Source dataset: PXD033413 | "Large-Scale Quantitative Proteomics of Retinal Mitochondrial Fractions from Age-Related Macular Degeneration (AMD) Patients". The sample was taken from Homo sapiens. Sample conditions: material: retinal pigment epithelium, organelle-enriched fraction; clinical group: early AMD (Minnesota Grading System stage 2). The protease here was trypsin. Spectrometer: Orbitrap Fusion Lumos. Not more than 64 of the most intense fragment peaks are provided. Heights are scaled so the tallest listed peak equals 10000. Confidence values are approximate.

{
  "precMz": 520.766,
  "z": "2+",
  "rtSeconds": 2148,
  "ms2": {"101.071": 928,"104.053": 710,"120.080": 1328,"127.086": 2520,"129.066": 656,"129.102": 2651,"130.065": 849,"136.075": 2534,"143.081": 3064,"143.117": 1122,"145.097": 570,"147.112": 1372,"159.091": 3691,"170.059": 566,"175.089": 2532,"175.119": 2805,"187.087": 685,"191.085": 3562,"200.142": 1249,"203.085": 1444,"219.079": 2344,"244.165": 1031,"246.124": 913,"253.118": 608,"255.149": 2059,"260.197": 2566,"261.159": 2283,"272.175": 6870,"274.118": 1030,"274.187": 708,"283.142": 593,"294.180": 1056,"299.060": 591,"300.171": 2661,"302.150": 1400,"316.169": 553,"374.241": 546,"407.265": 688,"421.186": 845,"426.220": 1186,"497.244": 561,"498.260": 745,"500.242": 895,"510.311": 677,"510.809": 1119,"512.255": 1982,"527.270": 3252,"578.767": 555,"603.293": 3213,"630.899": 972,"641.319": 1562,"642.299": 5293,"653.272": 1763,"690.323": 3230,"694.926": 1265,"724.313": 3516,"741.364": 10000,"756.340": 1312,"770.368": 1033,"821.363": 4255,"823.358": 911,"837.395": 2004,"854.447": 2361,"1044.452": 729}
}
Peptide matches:
* WLVDTGGHR, confident, 99%
Modifications: none
Molecular formula: C46H69N15O13
Backbone bonds with an ion: 6 of 8
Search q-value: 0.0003
Neutral mass: 1039.517 Da
Residues whose order the peaks leave open: G6-H8
Ions assigned: 159.091 -> W immonium, 175.119 -> y_1, 272.175 -> a_2, 300.171 -> b_2, 426.220 -> y_4, 512.255 -> precursor-NH3^2, 527.270 -> y_5, 642.299 -> y_6, 741.364 -> y_7, 854.447 -> y_8
Probably mixed in: AMLATMC[Carbamidomethyl]GGK (2+, m/z 520.24): 147.112 -> y_1, 203.085 -> b_2, 316.169 -> b_3, 421.186 -> y_4, 653.272 -> y_6, 724.313 -> y_7, 837.395 -> y_8